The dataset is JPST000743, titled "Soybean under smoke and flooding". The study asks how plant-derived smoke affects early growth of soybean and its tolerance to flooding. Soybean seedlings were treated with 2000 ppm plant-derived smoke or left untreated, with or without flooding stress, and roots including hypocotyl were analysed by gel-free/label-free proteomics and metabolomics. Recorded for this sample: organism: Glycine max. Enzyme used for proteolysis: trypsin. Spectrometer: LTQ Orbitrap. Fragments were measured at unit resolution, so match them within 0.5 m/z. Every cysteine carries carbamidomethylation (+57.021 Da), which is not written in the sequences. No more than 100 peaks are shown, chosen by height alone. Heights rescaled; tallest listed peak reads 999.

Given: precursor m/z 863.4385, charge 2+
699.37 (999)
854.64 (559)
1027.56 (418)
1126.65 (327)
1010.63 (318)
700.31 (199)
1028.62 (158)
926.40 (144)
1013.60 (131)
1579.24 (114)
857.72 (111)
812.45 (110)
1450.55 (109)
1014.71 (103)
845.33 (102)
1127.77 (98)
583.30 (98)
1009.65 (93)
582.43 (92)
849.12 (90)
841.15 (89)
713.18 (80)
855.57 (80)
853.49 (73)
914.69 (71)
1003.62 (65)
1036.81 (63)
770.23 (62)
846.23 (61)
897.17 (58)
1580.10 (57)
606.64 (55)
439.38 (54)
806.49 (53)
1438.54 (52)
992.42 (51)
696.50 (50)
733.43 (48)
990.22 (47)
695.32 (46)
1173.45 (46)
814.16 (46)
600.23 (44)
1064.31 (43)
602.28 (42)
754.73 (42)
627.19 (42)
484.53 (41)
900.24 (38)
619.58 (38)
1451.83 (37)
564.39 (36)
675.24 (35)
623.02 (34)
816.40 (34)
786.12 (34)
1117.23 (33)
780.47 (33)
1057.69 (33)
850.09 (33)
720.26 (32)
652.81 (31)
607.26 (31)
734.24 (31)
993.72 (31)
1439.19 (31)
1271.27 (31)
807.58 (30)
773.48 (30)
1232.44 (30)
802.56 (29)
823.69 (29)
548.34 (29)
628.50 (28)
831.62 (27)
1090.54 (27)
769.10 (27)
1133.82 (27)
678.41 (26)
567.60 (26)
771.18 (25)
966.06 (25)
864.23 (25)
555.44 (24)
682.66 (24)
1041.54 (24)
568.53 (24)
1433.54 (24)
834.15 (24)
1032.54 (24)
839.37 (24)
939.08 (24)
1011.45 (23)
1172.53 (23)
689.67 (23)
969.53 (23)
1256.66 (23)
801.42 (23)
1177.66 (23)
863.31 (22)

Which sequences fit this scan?
GIDNTVLSNIPYYEK, confident, 99%

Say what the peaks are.
y3 at 439.38, b6-H2O at 582.43, b6-NH3 at 583.30, b6 at 600.23, y4 at 602.28, b7-H2O at 695.32, y5 at 699.37, y5 M+1 at 700.31, b7 at 713.18, y6 at 812.45, prec-H2O++ at 854.64, y7 at 926.40, b10-H2O at 1009.65, b10-NH3 at 1010.63, b10-NH3 M+1 at 1011.45, y8 at 1013.60, y8 M+1 at 1014.71, b10 at 1027.56, b10 M+1 at 1028.62, y9 at 1126.65, y9 M+1 at 1127.77, b13 at 1450.55